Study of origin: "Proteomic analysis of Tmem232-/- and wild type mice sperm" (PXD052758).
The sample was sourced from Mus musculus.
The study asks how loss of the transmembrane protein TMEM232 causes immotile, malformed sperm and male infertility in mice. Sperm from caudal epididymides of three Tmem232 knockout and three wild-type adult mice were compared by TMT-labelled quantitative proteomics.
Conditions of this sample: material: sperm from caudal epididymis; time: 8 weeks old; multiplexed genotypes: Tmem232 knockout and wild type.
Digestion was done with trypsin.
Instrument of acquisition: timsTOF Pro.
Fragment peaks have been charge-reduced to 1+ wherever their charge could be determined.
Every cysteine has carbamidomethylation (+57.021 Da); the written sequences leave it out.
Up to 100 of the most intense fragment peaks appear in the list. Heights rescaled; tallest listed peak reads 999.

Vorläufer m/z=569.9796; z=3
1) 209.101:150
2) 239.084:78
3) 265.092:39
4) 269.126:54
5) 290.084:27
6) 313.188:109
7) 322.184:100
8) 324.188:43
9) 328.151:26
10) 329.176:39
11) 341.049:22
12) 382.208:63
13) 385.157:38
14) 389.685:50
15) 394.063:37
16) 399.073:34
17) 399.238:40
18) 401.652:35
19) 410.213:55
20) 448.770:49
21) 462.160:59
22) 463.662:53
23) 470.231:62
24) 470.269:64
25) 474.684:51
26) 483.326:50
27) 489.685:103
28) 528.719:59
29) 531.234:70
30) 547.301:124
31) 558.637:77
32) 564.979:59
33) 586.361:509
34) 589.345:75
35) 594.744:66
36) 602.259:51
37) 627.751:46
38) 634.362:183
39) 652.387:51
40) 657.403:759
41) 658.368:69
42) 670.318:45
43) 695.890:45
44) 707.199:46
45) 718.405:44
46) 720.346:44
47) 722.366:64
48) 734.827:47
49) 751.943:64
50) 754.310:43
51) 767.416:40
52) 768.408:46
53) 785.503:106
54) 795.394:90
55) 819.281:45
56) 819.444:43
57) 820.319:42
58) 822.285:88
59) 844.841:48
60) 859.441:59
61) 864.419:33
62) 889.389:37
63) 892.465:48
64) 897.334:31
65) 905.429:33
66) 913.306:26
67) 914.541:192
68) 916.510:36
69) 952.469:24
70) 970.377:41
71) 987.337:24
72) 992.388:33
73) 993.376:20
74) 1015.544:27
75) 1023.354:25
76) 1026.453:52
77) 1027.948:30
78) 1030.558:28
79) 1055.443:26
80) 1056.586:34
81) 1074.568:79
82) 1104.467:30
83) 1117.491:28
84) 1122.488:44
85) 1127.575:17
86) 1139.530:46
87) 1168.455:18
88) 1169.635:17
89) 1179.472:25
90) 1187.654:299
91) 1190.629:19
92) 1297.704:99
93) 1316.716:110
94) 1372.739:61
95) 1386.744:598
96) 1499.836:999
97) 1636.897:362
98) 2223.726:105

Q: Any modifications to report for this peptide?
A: No modifications to list.

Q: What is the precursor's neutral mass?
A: M = (m/z − 1.00728) × 3 = 1706.917 Da.

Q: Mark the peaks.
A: 209.101 is b2 | 313.188 is IAQ internal | 322.184 is b3 | 399.238 is y3-NH3 | 448.770 is y8-H2O 2+ | 586.361 is y5 | 634.362 is b6 | 657.403 is y6 | 658.368 is y11 2+ | 767.416 is b14 2+ | 785.503 is y7 | 905.429 is b8-H2O | 914.541 is y8 | 1074.568 is y9 | 1169.635 is y10-H2O | 1187.654 is y10 | 1297.704 is y11-H2O | 1386.744 is y12 | 1499.836 is y13 | 1636.897 is y14

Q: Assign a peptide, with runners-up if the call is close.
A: AHIAQLCEKAGLLQR (very high, 99%)

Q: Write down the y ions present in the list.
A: y5, y6, y7, y8, y9, y10, y11, y12, y13 and y14.

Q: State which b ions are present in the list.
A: b2, b3, b6 and b14.

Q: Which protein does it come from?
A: Clathrin heavy chain 1 (Cltc, Q68FD5), residues 611 to 625 (shared; other genes: 1).

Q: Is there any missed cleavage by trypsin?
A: It contains 1, located after K9.